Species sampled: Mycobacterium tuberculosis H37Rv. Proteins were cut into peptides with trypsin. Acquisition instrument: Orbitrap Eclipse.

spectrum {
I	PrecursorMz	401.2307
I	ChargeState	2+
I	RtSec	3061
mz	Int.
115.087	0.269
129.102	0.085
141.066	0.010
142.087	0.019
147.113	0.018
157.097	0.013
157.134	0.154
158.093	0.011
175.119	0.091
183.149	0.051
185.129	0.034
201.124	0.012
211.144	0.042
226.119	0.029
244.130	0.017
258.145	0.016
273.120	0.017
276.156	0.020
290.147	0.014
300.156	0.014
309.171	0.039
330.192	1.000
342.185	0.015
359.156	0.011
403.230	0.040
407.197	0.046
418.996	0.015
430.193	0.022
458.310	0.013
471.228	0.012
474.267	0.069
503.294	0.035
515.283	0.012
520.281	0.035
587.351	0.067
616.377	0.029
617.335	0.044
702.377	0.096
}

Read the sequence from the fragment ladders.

The 2+ precursor ion, m/z 401.2307, has neutral mass 800.447 Da.

Stepping through the y ions from the C-terminus, beginning from water plus a proton (19.018):
y1 147.113: +128.095 = K
y2 276.156: +129.043 = E
y3 407.197: +131.041 = M
y4 520.281: +113.084 = L/I
y5 617.335: +97.054 = P
What is left from the last y ion to MH+: 184.12 = tentatively A + L/I, order unknown

The steps fix [184.12 Da]PLMEK, where a mass stands for residues that they leave open. L is written for L/I.

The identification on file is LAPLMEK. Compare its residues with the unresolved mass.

Gap 184.12 -> LA (184.121)
The peptide's calculated mass is 800.447 Da.

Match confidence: firm, 99%
Ion assignments: 129.102 = y1-H2O, 147.113 = y1, 157.134 = a2, 185.129 = b2, 258.145 = y2-H2O, 276.156 = y2, 309.171 = y5²⁺, 407.197 = y3, 520.281 = y4, 617.335 = y5
Likely also present: ALADKDIALDR (3+, m/z 400.89): 175.119 = y1, 290.147 = y2, 403.230 = y3, 474.267 = y4, 587.351 = y5, 702.377 = y6